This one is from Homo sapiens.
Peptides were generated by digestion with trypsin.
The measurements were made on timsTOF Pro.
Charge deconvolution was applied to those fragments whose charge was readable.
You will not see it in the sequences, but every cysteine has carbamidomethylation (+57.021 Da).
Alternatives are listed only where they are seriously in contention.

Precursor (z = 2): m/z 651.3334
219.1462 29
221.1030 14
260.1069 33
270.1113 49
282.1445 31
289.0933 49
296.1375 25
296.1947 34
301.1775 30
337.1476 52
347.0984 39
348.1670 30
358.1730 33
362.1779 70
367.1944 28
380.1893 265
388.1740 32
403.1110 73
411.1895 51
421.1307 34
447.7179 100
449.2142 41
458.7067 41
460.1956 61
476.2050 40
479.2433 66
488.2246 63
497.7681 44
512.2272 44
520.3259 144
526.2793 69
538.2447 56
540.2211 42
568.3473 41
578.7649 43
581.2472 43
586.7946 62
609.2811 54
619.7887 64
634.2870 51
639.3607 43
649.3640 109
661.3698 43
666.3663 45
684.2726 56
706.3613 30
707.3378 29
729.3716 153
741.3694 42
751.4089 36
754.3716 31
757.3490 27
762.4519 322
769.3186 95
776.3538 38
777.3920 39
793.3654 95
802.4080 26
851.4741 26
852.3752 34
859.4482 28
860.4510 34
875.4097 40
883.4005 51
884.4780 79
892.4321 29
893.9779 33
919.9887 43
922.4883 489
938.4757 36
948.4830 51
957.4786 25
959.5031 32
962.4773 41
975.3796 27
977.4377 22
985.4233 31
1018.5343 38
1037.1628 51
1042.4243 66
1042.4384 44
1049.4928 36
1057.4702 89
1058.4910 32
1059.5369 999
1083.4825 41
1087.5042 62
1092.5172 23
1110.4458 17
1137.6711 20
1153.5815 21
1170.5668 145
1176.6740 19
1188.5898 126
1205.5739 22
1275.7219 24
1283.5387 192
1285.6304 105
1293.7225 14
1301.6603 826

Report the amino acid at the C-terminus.
R, arginine.

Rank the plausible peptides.
LEHCIEFVVR
P(correct): 90%
Other possibilities: none

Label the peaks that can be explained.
{"y8": 1059.5369, "prec": 1301.6603, "y7": 922.4883, "y6": 762.4519, "b3": 380.1893, "y9-H2O": 1170.5668, "y4": 520.3259, "y9": 1188.5898, "y5": 649.3640, "b3-H2O": 362.1779, "a4": 512.2272, "b4": 540.2211}